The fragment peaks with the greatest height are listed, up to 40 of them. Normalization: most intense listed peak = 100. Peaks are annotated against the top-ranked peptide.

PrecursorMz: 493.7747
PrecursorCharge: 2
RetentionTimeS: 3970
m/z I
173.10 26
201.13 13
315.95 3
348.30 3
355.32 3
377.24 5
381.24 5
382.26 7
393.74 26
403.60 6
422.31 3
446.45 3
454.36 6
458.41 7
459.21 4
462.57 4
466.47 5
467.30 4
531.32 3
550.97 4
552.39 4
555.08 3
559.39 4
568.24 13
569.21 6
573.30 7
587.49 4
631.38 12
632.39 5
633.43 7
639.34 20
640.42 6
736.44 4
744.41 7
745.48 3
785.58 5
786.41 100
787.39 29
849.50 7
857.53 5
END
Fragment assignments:
355.32,y(3)+ +EAK[Label:13C(6)15N(2)]
454.36,y(4)+ +V
568.24,y(5)+ +N
639.34,y(6)+ +A
786.41,y(7)+ +F
393.74,y(7)++
201.13,b(2)+ +SI
348.30,b(3)+ +F
632.39,b(6)+ +ANV
744.41,b(7)-NH3+
173.10,a(2)+
569.21,y(5)+ iso1
640.42,y(6)+ iso1
745.48,b(7)-NH3+ iso1
787.39,y(7)+ iso1
Shortlist:
- SIFANVEAK[Label:13C(6)15N(2)] (0.99)
Monoisotopic mass: 985.5324 Da | Explained intensity: 68% | Bond coverage: 5 of 8 | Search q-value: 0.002 | Stretches of unproven order: S1-I2, E7-K9

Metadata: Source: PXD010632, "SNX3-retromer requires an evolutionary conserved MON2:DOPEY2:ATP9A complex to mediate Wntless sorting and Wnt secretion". Species of origin: Homo sapiens. Experimental condition: strain: RPE-1; material: cell lysate; extract: GFP nanotrap immunoprecipitation; silac channels: GFP (light), GFP-SNX3 (medium), GFP-SNX12 (heavy). The sample was digested using trypsin. Fragmentation: CID; instrument: LTQ Orbitrap Velos. Low-resolution MS/MS; allow 0.5 m/z on fragment masses.